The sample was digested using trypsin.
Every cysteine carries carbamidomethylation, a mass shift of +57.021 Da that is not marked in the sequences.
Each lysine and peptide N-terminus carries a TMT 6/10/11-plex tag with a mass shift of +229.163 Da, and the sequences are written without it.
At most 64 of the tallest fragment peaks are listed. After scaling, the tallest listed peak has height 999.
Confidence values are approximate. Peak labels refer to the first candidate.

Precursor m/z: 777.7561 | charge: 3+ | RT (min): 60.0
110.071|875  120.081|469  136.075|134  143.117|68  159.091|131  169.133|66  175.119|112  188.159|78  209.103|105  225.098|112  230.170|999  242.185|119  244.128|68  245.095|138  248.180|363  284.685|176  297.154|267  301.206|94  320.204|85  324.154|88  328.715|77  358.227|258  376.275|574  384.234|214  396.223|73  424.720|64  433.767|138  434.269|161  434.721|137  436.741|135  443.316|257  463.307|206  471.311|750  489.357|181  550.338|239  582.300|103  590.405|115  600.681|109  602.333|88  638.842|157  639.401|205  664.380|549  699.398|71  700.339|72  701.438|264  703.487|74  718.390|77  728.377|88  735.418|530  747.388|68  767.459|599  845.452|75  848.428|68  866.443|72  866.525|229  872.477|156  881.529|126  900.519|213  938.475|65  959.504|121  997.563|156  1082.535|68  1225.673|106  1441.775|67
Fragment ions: y1+ +K 376.275, y2+ +S 463.307, y3+ +S 550.338, y4+ +N 664.380, y5+ +A 735.418, y6+ +H 872.477, y6++ 436.741, y7+ +S 959.504, b1+ +A 301.206, b2+ +G 358.227, b3+ +L 471.311, b5+ +PA 639.401, b6+ +Q 767.459, b7+ +V 866.525, b8+ +M 997.563, b10+ +ID 1225.673, y5-NH3+ 718.390, b12-H2O+ 1441.775, a3+ 443.316, internal HA 209.103, internal SH 225.098, internal PAQ 297.154, internal PAQV 396.223, imm. H 110.071, imm. F 120.081, intact tag 230.170
Proposed sequence: AGLPAQVMIDFSHANSSK
Estimated confidence: confident
Theoretical neutral mass: 2330.2458 Da
Backbone bonds with an ion: 15 of 17
Residues whose order the peaks leave open: P4-A5, I9-D10